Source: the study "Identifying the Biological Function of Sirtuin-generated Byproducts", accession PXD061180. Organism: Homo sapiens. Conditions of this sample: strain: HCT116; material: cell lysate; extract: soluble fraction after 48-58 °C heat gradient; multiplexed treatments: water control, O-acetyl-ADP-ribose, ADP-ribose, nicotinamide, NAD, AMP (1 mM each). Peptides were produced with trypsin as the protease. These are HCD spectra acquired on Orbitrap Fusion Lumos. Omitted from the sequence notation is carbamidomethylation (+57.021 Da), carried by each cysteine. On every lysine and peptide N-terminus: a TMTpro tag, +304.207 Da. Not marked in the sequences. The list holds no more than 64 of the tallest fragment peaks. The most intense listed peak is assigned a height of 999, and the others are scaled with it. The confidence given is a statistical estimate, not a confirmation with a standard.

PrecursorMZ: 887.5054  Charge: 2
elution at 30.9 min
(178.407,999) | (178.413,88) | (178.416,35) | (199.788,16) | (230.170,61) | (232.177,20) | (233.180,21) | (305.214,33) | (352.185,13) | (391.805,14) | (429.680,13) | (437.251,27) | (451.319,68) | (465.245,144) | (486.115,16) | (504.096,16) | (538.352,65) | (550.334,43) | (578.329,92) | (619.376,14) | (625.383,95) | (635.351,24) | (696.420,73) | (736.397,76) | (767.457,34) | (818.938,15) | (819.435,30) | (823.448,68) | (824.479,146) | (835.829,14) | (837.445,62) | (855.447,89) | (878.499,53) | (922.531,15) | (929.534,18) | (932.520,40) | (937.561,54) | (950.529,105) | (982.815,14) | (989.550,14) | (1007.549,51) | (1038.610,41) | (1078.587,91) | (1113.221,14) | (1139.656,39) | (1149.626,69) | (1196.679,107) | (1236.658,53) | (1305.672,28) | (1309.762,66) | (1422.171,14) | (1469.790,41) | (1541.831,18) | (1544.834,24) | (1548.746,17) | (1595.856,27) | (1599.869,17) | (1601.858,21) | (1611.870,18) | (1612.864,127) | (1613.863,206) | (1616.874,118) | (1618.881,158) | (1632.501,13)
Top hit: CIGTTLGAASSK [99%]
PTMs: only the fixed ones
Theoretical neutral mass: 1772.9952 Da
Mass error: +0.6 ppm
Backbone bonds with an ion: 11 of 11
Source protein: Maestro heat-like repeat-containing protein family member 1 (MROH1, Q8NDA8)
Protein positions: 651-662
Neutral mass: 1772.996 Da
Stretches of unproven order: none
What each peak is: y(1) +K at 451.319, y(2) +S at 538.352, y(3) +S at 625.383, y(4) +A at 696.420, y(5) +A at 767.457, y(6) +G at 824.479, y(7) +L at 937.561, y(8) +T at 1038.610, y(9) +T at 1139.656, y(10) +G at 1196.679, y(11) +I at 1309.762, b(1) +C at 465.245, b(2) +I at 578.329, b(3) +G at 635.351, b(4) +T at 736.397, b(5) +T at 837.445, b(6) +L at 950.529, b(7) +G at 1007.549, b(8) +A at 1078.587, b(9) +A at 1149.626, b(10) +S at 1236.658, b(5)-H2O at 819.435, b(6)-H2O at 932.520, b(11)-H2O at 1305.672, a(1) at 437.251, a(2) at 550.334, a(6) at 922.531, parent-H2O++ at 878.499, cleaved tag at 305.214